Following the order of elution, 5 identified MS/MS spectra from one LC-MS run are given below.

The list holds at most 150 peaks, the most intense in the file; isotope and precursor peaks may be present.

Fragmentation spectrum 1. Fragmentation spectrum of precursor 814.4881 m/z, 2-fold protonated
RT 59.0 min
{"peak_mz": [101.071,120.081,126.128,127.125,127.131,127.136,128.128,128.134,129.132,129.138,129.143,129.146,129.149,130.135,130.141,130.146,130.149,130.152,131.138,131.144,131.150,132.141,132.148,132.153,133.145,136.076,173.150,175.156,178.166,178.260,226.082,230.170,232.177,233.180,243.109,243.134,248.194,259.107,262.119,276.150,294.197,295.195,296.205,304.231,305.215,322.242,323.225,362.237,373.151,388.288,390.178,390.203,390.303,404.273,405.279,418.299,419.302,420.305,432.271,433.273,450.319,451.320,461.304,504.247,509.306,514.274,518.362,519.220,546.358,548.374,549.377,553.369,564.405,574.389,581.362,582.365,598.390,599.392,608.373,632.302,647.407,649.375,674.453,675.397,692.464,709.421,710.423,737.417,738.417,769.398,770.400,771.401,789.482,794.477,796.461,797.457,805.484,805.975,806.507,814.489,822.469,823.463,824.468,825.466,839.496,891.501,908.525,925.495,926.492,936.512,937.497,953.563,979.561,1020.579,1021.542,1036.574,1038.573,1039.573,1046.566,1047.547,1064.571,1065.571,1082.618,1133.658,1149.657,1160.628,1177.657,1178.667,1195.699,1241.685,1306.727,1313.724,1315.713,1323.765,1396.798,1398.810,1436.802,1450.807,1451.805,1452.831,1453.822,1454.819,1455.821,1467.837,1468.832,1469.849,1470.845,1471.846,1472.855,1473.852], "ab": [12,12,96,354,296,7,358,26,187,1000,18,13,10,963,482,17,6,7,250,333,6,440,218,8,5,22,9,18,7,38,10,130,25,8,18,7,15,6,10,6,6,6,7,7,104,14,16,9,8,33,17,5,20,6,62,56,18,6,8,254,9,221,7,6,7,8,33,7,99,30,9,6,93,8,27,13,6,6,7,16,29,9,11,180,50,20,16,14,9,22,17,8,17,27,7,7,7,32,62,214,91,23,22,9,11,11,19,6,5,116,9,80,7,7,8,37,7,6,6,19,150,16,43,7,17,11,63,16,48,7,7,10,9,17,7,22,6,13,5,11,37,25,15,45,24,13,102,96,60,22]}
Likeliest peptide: (tmtpro)-QLEFNQIK(tmtpro)
Confidence: 0.99
Modifications: a TMTpro tag on the N-terminus and a TMTpro tag on K8
Calculated monoisotopic mass: 1626.9590 Da
Bond coverage: 7 of 7
Order not fixed by the main ion series: none
Annotation:
101.07 Q immonium
120.08 F immonium
126.13 reporter ion
127.13 reporter ion
127.13 reporter ion
127.14 reporter ion
128.13 reporter ion
128.13 reporter ion
129.13 reporter ion
129.14 reporter ion
129.14 reporter ion
130.14 reporter ion
130.14 reporter ion
130.15 reporter ion
131.14 reporter ion
131.14 reporter ion
131.15 reporter ion
132.14 reporter ion
132.15 reporter ion
132.15 reporter ion
133.15 reporter ion
243.11 int NQ
243.13 int LE
262.12 int FN
305.22 intact tag
390.18 int FNQ
390.20 int LEF
405.28 a1
433.27 b1
451.32 y1
504.25 int LEFN
518.36 a2
519.22 int EFNQ
546.36 b2
564.41 y2
647.41 a3
674.45 y3-18
675.40 b3
692.46 y3
789.48 y4-17
794.48 a4
805.48 parent-18(2+)
805.98 parent-17(2+)
806.51 y4
814.49 parent(2+)
822.47 b4
936.51 b5
1036.57 a6
1046.57 b6-18
1047.55 b6-17
1064.57 b6
1065.57 b6 M+1
1082.62 y6
1149.66 a7
1160.63 b7-17
1177.66 b7
1178.67 b7 M+1
1195.70 y7

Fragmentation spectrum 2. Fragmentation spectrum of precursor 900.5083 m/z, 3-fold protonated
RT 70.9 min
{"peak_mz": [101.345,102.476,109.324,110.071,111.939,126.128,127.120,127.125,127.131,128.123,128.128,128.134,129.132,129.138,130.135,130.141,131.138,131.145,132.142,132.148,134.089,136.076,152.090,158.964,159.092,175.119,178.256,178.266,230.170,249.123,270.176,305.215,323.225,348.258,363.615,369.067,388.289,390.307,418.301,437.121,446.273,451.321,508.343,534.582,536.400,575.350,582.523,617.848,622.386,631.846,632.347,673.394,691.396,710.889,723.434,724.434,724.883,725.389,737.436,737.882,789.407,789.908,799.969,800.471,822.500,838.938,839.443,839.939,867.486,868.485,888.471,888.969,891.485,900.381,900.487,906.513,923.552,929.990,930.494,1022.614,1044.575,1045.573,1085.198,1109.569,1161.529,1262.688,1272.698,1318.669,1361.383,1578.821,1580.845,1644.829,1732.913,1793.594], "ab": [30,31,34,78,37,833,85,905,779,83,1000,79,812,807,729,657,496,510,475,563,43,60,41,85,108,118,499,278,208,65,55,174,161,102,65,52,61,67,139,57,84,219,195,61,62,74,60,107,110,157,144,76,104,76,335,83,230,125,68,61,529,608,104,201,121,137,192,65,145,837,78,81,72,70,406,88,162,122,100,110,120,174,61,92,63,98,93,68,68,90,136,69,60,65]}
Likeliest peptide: (tmtpro)-RPDFAVSGQWEVVTVTNGK(tmtpro) isolated at M+1
Confidence: 0.90
Modifications: a TMTpro tag on the N-terminus and a TMTpro tag on K19
Calculated monoisotopic mass: 2697.4735 Da
Bond coverage: 11 of 18
Species: Mus musculus
Order not fixed by the main ion series: R1-D3, F4-Q9
Annotation:
126.13 reporter ion
127.12 reporter ion
127.13 reporter ion
127.13 reporter ion
128.12 reporter ion
128.13 reporter ion
128.13 reporter ion
129.13 reporter ion
129.14 reporter ion
130.14 reporter ion
130.14 reporter ion
131.14 reporter ion
131.15 reporter ion
132.14 reporter ion
132.15 reporter ion
159.09 W immonium
305.22 intact tag
451.32 y1
508.34 y2
622.39 y3
631.85 b9(2+)
632.35 b9(2+) M+1
673.39 b3
723.43 y4
724.43 y4 M+1
724.88 b10(2+)
725.39 b10(2+) M+1
789.41 b11(2+)
789.91 b11(2+) M+1
822.50 y5
838.94 b12(2+)
839.44 b12(2+) M+1
839.94 b12(2+) M+2
888.47 b13(2+)
888.97 b13(2+) M+1
906.51 y6-17
923.55 y6
929.99 b14-18(2+)
930.49 b14-18(2+) M+1
1022.61 y7
1262.69 b9

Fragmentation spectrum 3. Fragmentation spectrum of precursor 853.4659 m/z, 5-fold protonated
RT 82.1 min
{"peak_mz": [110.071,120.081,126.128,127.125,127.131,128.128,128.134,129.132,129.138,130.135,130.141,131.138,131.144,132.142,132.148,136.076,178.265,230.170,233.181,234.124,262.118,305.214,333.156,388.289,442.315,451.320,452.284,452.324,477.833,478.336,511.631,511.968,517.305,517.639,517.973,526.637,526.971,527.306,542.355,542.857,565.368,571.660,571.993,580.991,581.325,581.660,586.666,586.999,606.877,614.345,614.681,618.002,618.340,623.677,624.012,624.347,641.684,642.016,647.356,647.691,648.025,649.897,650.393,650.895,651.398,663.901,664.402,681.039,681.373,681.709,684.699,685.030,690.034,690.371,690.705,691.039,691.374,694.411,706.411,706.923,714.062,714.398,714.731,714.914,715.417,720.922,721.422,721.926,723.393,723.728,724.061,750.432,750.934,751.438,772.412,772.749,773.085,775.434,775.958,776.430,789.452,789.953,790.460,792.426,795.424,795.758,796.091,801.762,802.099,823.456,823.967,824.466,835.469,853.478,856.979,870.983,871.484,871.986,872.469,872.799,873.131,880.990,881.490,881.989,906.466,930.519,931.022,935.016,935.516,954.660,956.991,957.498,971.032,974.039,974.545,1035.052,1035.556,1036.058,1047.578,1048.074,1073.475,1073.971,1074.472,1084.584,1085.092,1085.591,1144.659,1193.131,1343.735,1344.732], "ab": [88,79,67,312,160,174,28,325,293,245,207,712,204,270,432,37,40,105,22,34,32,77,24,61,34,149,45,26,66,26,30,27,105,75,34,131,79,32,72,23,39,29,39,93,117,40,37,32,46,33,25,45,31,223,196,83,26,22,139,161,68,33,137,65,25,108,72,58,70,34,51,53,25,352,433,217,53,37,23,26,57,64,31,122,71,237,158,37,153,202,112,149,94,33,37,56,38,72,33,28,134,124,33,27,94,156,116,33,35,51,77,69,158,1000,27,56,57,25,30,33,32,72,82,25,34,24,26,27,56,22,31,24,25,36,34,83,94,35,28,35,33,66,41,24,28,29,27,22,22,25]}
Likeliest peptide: (tmtpro)-FLEEAK(tmtpro)NHYQAEVFSVNFAESEEAK(tmtpro)K(tmtpro) isolated at M+2
Confidence: 0.99
Modifications: a TMTpro tag on the N-terminus, a TMTpro tag on K6, a TMTpro tag on K25 and a TMTpro tag on K26
Calculated monoisotopic mass: 4260.2849 Da
Bond coverage: 24 of 25
Order not fixed by the main ion series: A5-K6
Annotation:
110.07 H immonium
120.08 F immonium
126.13 reporter ion
127.13 reporter ion
127.13 reporter ion
128.13 reporter ion
128.13 reporter ion
129.13 reporter ion
129.14 reporter ion
130.14 reporter ion
130.14 reporter ion
131.14 reporter ion
131.14 reporter ion
132.14 reporter ion
132.15 reporter ion
136.08 Y immonium
234.12 int NF-28
262.12 int NF
305.21 intact tag
333.16 int NFA
442.32 y2(2+)
451.32 y1
452.28 b1
452.32 y1 M+1
477.83 y3(2+)
478.34 y3(2+) M+1
526.64 b8(3+)
526.97 b8(3+) M+1
527.31 b8(3+) M+2
542.36 y4(2+)
542.86 y4(2+) M+1
565.37 b2
580.99 b9(3+)
581.33 b9(3+) M+1
581.66 b9(3+) M+2
606.88 y5(2+)
623.68 b10(3+)
624.01 b10(3+) M+1
624.35 b10(3+) M+2
647.36 b11(3+)
647.69 b11(3+) M+1
648.03 b11(3+) M+2
650.39 y6(2+)
650.90 y6(2+) M+1
651.40 y6(2+) M+2
663.90 b6(2+)
664.40 b6(2+) M+1
690.37 b12(3+)
690.71 b12(3+) M+1
691.04 b12(3+) M+2
691.37 b12(3+) M+3
694.41 b3
714.91 y7(2+)
715.42 y7(2+) M+1
720.92 b7(2+)
721.42 b7(2+) M+1
721.93 b7(2+) M+2
723.39 b13(3+)
723.73 b13(3+) M+1
724.06 b13(3+) M+2
750.43 y8(2+)
750.93 y8(2+) M+1
751.44 y8(2+) M+2
772.41 b14(3+)
772.75 b14(3+) M+1
773.09 b14(3+) M+2
789.45 b8(2+)
789.95 b8(2+) M+1
790.46 b8(2+) M+2
823.46 b4
823.97 y9(2+)
824.47 y9(2+) M+1
870.98 b9(2+)
871.48 b9(2+) M+1
871.99 b9(2+) M+2
872.47 b17(3+)
872.80 b17(3+) M+1
873.13 b17(3+) M+2
880.99 y10(2+)
881.49 y10(2+) M+1
881.99 y10(2+) M+2
930.52 y11(2+)
931.02 y11(2+) M+1
935.02 b10(2+)
935.52 b10(2+) M+1
954.66 y3
974.04 y12(2+)
974.55 y12(2+) M+1
1035.05 b12(2+)
1035.56 b12(2+) M+1
1036.06 b12(2+) M+2
1047.58 y13(2+)
1048.07 y13(2+) M+1
1084.58 b13(2+)
1085.09 b13(2+) M+1
1085.59 b13(2+) M+2
1193.13 b15-17(2+)

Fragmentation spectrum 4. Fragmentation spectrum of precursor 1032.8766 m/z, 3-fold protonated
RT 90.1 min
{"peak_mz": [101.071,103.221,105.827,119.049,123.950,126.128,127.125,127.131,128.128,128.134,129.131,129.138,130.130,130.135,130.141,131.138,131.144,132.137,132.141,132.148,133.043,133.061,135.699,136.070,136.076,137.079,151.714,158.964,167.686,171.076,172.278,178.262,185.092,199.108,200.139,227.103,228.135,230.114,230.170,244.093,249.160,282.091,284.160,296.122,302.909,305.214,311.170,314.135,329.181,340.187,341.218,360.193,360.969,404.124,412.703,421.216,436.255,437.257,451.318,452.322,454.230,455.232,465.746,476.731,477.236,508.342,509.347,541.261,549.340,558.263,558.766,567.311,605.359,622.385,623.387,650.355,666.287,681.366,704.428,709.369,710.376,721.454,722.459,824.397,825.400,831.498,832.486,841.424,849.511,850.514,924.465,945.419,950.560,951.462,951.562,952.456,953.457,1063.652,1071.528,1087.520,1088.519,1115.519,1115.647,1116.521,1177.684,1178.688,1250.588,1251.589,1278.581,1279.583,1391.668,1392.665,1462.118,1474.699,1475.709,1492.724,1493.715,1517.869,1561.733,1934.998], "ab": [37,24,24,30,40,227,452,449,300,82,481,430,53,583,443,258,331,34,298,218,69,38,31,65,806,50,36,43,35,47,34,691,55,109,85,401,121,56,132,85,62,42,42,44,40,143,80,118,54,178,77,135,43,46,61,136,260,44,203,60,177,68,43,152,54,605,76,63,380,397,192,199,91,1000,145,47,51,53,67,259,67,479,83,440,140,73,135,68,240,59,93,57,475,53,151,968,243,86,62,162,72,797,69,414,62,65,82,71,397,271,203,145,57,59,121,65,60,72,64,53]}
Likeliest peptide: (tmtpro)-MLC(cam)DQYYLTSPELNLTQVNGK(tmtpro) isolated at M+1
Confidence: 0.98
Modifications: a TMTpro tag on the N-terminus, carbamidomethylation on C3 and a TMTpro tag on K21
Calculated monoisotopic mass: 3094.5964 Da
Bond coverage: 17 of 20
Species: Mus musculus
Order not fixed by the main ion series: S10-L13
Annotation:
101.07 Q immonium
126.13 reporter ion
127.13 reporter ion
127.13 reporter ion
128.13 reporter ion
128.13 reporter ion
129.13 reporter ion
129.14 reporter ion
130.13 reporter ion
130.14 reporter ion
130.14 reporter ion
131.14 reporter ion
131.14 reporter ion
132.14 reporter ion
132.14 reporter ion
132.15 reporter ion
133.04 C(cam) immonium
136.08 Y immonium
137.08 Y immonium M+1
185.09 int SP
199.11 int PE-28
200.14 int LN-28
227.10 int PE
228.14 int LN
230.11 int TQ
244.09 int DQ
296.12 int SPE-18
305.21 intact tag
311.17 int NLT-18
314.14 int SPE
329.18 int NLT
340.19 int PEL
341.22 int LNL
404.12 int C(cam)DQ
436.26 b1
437.26 b1 M+1
451.32 y1
452.32 y1 M+1
454.23 int PELN
455.23 int PELN M+1
508.34 y2
509.35 y2 M+1
549.34 b2
567.31 int PELNL
605.36 y3-17
622.39 y3
623.39 y3 M+1
704.43 y4-17
709.37 b3
710.38 b3 M+1
721.45 y4
722.46 y4 M+1
824.40 b4
825.40 b4 M+1
832.49 y5-17
849.51 y5
850.51 y5 M+1
924.47 a5
950.56 y6
951.56 y6 M+1
952.46 b5
953.46 b5 M+1
1063.65 y7
1087.52 a6
1088.52 a6 M+1
1115.52 b6
1116.52 b6 M+1
1177.68 y8
1178.69 y8 M+1
1250.59 a7
1251.59 a7 M+1
1278.58 b7
1279.58 b7 M+1
1391.67 b8
1392.67 b8 M+1
1474.70 b9-18
1475.71 b9-18 M+1
1492.72 b9
1493.72 b9 M+1
1561.73 b10-18

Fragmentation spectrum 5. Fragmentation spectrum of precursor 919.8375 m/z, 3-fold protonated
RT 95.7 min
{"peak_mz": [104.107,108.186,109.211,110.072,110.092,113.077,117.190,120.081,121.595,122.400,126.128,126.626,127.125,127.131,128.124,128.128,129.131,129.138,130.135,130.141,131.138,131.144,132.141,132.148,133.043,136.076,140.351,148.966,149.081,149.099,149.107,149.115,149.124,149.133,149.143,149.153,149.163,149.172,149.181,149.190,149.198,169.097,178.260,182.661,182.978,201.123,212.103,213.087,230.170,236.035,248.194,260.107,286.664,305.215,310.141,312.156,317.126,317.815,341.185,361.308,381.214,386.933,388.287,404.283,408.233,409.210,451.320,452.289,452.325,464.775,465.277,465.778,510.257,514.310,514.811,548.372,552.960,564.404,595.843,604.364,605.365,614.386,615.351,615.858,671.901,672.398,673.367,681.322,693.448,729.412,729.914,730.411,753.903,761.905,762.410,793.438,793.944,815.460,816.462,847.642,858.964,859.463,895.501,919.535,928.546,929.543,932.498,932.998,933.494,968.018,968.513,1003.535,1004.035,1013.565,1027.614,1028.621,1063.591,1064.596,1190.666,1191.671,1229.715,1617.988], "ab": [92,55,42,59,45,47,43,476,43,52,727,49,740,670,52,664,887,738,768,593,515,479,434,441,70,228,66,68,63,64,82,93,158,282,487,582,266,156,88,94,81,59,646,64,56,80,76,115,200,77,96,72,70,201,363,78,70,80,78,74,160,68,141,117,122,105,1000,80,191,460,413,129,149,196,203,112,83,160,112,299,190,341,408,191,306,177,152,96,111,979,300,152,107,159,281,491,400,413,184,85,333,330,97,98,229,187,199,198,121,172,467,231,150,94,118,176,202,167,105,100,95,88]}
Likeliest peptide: (tmtpro)-VEAPNLVYMVTGNPASDEIK(tmtpro) isolated at M+2
Confidence: 0.98
Modifications: a TMTpro tag on the N-terminus and a TMTpro tag on K20
Calculated monoisotopic mass: 2754.4759 Da
Bond coverage: 11 of 19
Species: Mus musculus
Order not fixed by the main ion series: E2-A3, P4-N5, M9-N13, P14-A15, S16-D17
Annotation:
126.13 reporter ion
127.13 reporter ion
127.13 reporter ion
128.12 reporter ion
128.13 reporter ion
129.13 reporter ion
129.14 reporter ion
130.14 reporter ion
130.14 reporter ion
131.14 reporter ion
131.14 reporter ion
132.14 reporter ion
132.15 reporter ion
136.08 Y immonium
305.22 intact tag
404.28 b1
451.32 y1
452.33 y1 M+1
564.40 y2
604.36 b3
605.37 b3 M+1
693.45 y3
815.46 b5
816.46 b5 M+1
895.50 y5
928.55 b6
929.54 b6 M+1
1027.61 b7
1028.62 b7 M+1
1063.59 y7
1064.60 y7 M+1
1190.67 b8
1191.67 b8 M+1

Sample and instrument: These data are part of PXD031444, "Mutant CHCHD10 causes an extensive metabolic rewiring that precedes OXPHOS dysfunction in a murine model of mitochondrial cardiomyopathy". Species sampled: Mus musculus. Experimental condition: material: heart. Enzyme: trypsin. Setup: Orbitrap Fusion Lumos, HCD.